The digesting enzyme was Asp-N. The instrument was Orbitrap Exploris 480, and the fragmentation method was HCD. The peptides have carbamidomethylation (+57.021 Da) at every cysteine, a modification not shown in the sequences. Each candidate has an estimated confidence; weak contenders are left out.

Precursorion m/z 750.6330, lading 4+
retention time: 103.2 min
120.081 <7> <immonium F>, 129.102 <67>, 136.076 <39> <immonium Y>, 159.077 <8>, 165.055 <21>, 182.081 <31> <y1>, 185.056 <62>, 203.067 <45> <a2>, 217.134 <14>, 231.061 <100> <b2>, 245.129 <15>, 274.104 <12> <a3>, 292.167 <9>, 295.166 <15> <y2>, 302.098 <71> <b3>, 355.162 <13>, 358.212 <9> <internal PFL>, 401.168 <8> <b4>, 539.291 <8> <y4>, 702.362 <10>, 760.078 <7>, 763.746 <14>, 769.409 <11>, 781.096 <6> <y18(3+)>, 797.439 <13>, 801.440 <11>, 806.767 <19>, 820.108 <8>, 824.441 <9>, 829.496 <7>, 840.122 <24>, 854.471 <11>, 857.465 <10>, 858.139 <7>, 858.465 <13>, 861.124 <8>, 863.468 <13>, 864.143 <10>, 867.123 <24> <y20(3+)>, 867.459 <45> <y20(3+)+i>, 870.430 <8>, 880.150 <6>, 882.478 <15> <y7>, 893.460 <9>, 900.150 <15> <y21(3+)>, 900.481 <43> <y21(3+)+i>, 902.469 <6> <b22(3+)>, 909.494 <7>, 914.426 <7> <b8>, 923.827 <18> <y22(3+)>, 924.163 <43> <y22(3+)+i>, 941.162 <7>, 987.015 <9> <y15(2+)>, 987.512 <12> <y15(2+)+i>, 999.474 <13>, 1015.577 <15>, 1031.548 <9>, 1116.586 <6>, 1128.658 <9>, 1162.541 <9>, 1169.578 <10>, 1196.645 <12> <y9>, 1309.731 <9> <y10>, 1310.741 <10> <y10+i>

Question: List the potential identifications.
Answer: {"DDAVEERVINEEYKIWKKNTPFLY": 0.99}